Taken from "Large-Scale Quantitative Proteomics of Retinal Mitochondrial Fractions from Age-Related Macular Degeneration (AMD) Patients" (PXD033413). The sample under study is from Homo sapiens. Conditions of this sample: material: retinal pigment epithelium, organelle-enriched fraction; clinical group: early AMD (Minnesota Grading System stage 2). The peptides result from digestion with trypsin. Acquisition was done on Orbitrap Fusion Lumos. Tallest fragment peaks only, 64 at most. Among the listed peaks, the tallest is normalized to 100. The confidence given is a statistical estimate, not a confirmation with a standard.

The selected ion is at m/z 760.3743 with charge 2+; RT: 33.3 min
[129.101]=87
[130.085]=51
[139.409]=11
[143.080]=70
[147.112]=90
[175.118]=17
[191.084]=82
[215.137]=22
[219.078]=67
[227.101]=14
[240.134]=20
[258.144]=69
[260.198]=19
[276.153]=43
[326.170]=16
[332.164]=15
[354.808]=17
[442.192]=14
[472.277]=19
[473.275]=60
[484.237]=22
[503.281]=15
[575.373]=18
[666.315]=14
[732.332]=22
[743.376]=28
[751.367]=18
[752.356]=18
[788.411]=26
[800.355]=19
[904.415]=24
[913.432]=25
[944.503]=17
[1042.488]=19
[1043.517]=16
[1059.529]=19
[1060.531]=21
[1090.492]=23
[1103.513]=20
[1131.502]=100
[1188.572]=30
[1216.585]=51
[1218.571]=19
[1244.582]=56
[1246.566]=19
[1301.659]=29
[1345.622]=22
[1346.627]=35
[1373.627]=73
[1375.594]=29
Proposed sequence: SMLEDRPTSNLEK
Confidence: 99%
Lower-ranked matches: nothing close
Monoisotopic mass: 1518.7348 Da | Matched intensity: 61% | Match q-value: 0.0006 | Termini: one end was not made by the enzyme | Stretches of unproven order: S1-M2, P7-S9
Explained peaks:
- 129.101: y1-H2O
- 130.085: y1-NH3
- 147.112: y1
- 191.084: a2
- 219.078: b2
- 258.144: y2-H2O
- 276.153: y2
- 332.164: b3
- 503.281: y4
- 732.332: b6
- 751.367: parent-H2O²⁺
- 788.411: y7
- 944.503: y8
- 1059.529: y9
- 1060.531: y9 M+1
- 1103.513: a10
- 1131.502: b10
- 1188.572: y10
- 1216.585: a11
- 1244.582: b11
- 1301.659: y11
- 1373.627: b12